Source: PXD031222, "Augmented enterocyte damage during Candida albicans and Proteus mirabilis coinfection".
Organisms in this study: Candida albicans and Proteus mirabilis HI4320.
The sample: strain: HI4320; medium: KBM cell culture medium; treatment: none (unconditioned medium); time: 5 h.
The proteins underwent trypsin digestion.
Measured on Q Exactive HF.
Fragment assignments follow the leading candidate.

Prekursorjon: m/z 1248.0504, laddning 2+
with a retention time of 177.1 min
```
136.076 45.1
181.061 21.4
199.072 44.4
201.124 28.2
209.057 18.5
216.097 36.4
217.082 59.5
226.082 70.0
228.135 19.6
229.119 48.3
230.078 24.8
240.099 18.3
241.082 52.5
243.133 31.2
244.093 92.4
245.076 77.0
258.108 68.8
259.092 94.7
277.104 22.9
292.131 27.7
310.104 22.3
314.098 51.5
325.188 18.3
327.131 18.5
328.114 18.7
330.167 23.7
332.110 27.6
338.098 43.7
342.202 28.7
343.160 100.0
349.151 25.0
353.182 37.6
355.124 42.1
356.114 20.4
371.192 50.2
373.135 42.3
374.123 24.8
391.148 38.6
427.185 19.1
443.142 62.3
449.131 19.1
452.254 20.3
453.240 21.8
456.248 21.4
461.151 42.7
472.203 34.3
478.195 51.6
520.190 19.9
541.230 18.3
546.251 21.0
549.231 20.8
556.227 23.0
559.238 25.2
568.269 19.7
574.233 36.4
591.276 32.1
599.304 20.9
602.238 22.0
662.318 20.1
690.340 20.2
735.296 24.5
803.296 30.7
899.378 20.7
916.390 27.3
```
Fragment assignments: y2+ +EE 277.104, y3+ +N 391.148, y4+ +E 520.190, b2+ +DE 245.076, b3+ +S 332.110, b4+ +E 461.151, b5+ +L 574.233, b7+ +ND 803.296, b8+ +L 916.390, y2-H2O+ 259.092, y3-H2O+ 373.135, y3-NH3+ 374.123, y5-NH3+ 602.238, b3-H2O+ 314.098, b4-H2O+ 443.142, b5-H2O+ 556.227, b8-NH3+ 899.378, a2+ 217.082, int(DAA) 258.108, int(AGY) 292.131, int(SEL) 330.167, int(DLL) 342.202, int(LND) 343.160, int(GYQ) 349.151, int(QEL-H2O) 353.182, int(QEL) 371.192, int(LNDL) 456.248, int(ELND) 472.203, int(GYQE) 478.195, imm Y 136.076
Call: DESELNDLLDAAGYQELVENEE, 90%
Modifications: none; Calculated mass: 2494.0871 Da; Error: -0.3 ppm; Order taken from the database: D1-E2, N6-D7, L9-V18